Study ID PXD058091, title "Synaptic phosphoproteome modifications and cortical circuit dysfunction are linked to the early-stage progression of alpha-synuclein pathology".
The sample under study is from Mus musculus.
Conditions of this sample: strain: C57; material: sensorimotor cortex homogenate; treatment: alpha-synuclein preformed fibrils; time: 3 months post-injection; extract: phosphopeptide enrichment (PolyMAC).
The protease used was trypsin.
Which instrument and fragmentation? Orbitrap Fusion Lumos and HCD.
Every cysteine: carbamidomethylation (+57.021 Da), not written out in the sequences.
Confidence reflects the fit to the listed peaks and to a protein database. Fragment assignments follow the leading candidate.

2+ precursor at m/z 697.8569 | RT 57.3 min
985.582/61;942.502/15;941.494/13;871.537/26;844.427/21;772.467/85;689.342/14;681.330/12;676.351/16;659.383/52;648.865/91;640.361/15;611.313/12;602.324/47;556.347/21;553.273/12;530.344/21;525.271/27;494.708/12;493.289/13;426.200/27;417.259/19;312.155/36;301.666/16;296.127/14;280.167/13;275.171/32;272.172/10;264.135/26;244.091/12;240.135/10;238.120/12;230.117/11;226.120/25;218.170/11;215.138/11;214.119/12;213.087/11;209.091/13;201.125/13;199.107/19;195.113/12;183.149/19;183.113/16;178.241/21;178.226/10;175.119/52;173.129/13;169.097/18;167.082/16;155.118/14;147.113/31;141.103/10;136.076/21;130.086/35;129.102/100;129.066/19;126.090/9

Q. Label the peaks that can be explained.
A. 175.119 is y1; 183.113 is b2-H3PO4; 312.155 is b3-H3PO4; 417.259 is y3; 426.200 is b4-H3PO4; 493.289 is y8²⁺; 525.271 is b5-H3PO4; 530.344 is y4; 648.865 is precursor-H3PO4²⁺; 659.383 is y5; 689.342 is precursor-NH3²⁺; 772.467 is y6; 871.537 is y7; 985.582 is y8

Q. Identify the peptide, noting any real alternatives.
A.
* S[+79.9663]LENVLEINKR, probability 99%

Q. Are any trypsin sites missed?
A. 1, C-terminal to K10.

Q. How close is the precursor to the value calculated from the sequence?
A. The expected m/z is 697.8556, making the error +1.9 ppm.

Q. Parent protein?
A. Disks large homolog 4 (Dlg4, Q62108), residues 654 to 664.